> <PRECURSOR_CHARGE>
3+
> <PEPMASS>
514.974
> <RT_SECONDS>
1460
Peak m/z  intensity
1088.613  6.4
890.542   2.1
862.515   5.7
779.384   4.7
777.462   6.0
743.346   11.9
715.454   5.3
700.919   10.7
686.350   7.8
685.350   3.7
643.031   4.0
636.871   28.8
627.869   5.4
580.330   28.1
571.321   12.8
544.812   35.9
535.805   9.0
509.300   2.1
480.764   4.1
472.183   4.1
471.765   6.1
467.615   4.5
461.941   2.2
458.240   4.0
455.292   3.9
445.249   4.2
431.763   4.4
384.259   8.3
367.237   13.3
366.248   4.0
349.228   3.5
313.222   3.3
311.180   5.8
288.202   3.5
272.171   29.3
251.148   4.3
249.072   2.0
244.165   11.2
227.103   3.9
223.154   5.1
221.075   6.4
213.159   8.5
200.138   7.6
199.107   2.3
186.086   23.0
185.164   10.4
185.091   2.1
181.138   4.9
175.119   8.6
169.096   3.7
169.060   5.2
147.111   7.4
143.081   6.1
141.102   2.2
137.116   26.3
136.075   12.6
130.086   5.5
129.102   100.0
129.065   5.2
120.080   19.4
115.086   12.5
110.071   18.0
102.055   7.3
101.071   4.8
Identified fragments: 102.055 = imm. E | 115.086 = a_2 | 120.080 = imm. F | 129.102 = y_1-H2O | 130.086 = y_1-NH3 | 143.081 = b_2 | 147.111 = y_1 | 313.222 = AKL internal | 366.248 = b_4-H2O | 367.237 = b_4-NH3 | 384.259 = b_4 | 431.763 = y_7^2+ | 455.292 = b_5 | 467.615 = y_12^3+ | 509.300 = p-NH3^3+ | 535.805 = y_9-H2O^2+ | 544.812 = y_9^2+ | 571.321 = y_10-H2O^2+ | 580.330 = y_10^2+ | 627.869 = y_11-H2O^2+ | 636.871 = y_11^2+ | 700.919 = y_12^2+ | 715.454 = y_6 | 862.515 = y_7 | 1088.613 = y_9
Match: AAKLAPEFAKRNVK [0.99]
Molecular formula: C70H119N21O18
Protein match: Peroxiredoxin-6 (PRDX6, P30041)
Species: Homo sapiens
Order taken from the database: P6-E7, A9-V13

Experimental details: The sample was taken from Homo sapiens. Experimental condition: material: cell lysate; method: SILAC, Q Exactive; silac pair: MCF-10A vs MCF-7. The peptides result from digestion with trypsin. MS2 fragmentation method: HCD.